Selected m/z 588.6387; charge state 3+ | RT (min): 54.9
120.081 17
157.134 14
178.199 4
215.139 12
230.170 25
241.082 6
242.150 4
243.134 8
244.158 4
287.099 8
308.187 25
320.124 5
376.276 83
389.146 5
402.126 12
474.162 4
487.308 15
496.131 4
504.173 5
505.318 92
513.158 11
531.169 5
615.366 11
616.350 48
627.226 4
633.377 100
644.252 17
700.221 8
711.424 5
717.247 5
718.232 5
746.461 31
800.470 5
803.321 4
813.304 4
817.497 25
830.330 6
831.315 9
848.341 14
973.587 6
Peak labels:
ion	m/z
y1 +K[+229.1629]	376.276
y2 +E	505.318
y3 +Q	633.377
y4 +I	746.461
y5 +A	817.497
y7 +GV	973.587
b2 +IE	243.134
b6	644.252
b8 +FG	848.341
y2-H2O	487.308
y2-H2O++	244.158
y3-H2O	615.366
y3-NH3	616.350
y3-H2O++	308.187
y5-NH3	800.470
b6-NH3	627.226
b8-H2O	830.330
b8-NH3	831.315
a2	215.139
int. IQ	242.150
int. DGN	287.099
int. DFG	320.124
int. DGND	402.126
immonium F	120.081
tag ion	230.170
Proposed peptide: IEDGNDFGVAIQEK[+229.1629] (99%)
Modifications: a TMT 6/10/11-plex tag on K14; Chemical formula: C74[13C]4H123N18[15N]O27; Calculated monoisotopic mass: 1762.8940 Da; Matched intensity: 87%; Bonds covered: 9 of 13; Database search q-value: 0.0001; Protein: Proteasome activator complex subunit 2 (Psme2, P97372); Position in protein: 132-145; Residues whose order the peaks leave open: I1-E2, D3-D6

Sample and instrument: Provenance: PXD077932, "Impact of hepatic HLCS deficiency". This one is from Mus musculus. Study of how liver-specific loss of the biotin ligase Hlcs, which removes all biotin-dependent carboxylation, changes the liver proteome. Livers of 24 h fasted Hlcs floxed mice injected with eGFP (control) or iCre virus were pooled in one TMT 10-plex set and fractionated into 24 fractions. Recorded for this sample: run type: fraction series; material: liver; genotype: Hlcs floxed; time: 24 h fasted; tmt mix: eGFP-injected control and iCre-injected Hlcs liver knockout; fraction: 11. Protease for the digest: trypsin. Fragmentation by HCD; spectra measured on Orbitrap Fusion Lumos.